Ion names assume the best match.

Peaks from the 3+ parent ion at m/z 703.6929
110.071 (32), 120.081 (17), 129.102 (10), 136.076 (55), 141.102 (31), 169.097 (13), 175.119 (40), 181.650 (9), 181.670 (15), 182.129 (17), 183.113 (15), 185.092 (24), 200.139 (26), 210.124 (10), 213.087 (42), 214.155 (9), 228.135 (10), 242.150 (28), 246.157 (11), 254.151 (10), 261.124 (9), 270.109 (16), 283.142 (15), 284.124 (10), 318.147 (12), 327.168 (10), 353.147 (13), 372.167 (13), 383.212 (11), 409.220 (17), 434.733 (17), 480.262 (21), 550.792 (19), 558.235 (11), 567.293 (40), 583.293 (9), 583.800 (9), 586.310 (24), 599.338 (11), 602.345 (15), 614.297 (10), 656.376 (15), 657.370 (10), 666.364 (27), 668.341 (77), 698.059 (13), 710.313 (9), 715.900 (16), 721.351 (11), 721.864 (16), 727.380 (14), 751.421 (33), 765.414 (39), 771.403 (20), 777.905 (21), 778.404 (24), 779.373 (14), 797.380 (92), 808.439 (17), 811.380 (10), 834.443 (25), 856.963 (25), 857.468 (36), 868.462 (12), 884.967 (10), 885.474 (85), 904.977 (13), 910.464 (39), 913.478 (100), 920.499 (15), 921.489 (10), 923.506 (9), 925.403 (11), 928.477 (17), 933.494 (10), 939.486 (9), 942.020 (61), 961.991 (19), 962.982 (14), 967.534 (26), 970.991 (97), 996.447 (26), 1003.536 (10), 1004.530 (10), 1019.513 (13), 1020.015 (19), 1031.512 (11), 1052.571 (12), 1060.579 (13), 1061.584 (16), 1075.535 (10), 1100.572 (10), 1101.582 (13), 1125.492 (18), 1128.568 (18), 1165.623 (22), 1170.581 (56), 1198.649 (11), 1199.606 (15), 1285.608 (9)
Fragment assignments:
175.119: y1 +R
246.157: y2 +A
409.220: y3 +Y
480.262: y4 +A
567.293: y5 +S
668.341: y6 +T
797.380: y7 +E
910.464: y8 +I
1170.581: y10 +PY
1285.608: y11 +D
721.351: y12^2 +R
777.905: y13^2 +I
834.443: y14^2 +L
884.967: y15^2 +T
913.478: y16^2 +G
970.991: y17^2 +D
1019.513: y18^2 +P
169.097: b2 +AP
284.124: b3 +D
939.486: b9
1199.606: b11 +PY
779.373: y7-H2O
961.991: y17-H2O^2
921.489: b9-H2O
141.102: a2
185.092: PD-CO internal
213.087: PD internal
261.124: PY internal
270.109: PDG internal
136.076: immonium Y
778.404: y13^2+i
1020.015: y18^2+i
Assignment: APDGTLIRDPYIETSAYAR, probability 99%
PTMs: none
Elemental formula: C93H145N25O31
Bonds covered: 17 of 18
Observed mass: 2108.057 Da
Stretches of unproven order: P10-Y11

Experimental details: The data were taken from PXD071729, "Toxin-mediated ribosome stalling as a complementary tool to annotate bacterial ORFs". The sample was taken from Mycobacterium tuberculosis H37Rv. The digesting enzyme was trypsin. For these measurements the instrument was Orbitrap Eclipse.